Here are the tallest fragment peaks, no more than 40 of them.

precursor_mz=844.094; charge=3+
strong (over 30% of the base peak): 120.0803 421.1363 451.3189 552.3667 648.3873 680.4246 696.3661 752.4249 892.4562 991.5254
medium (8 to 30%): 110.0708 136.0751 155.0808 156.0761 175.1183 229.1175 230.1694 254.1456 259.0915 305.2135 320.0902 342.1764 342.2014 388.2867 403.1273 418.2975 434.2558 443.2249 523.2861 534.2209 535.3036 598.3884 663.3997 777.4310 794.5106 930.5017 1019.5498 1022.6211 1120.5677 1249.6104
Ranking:
  (tmtpro)-ETIEDVEEMLNNLPGVTSVH (99%)
Modifications: a TMTpro tag on the N-terminus
Chemical formula: C102[13C]7H177N25[15N]2O39S
Calculated mass: 2529.2593 Da
Bonds covered: 12 of 19
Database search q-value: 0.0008
Protein match: 26S proteasome non-ATPase regulatory subunit 13 (Psmd13, Q9WVJ2)
Protein positions: 133-152
Precursor neutral mass: 2529.260 Da
Specificity: one end was not made by the enzyme
Peak labels: y1 = 156.0761, y3 = 342.1764, y4 = 443.2249, y7 = 696.3661, b1 = 434.2558, b2 = 535.3036, b3 = 648.3873, b4 = 777.4310, b5 = 892.4562, b6 = 991.5254, b7 = 1120.5677, b8 = 1249.6104, Imm-H = 110.0708, intact tag = 305.2135

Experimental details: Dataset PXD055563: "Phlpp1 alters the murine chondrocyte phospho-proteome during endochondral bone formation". Source species: Mus musculus. The sample: material: chondrocytes; extract: total protein (unenriched); fraction: 10. Proteolytic enzyme: trypsin. Acquisition was done on Orbitrap Fusion Lumos.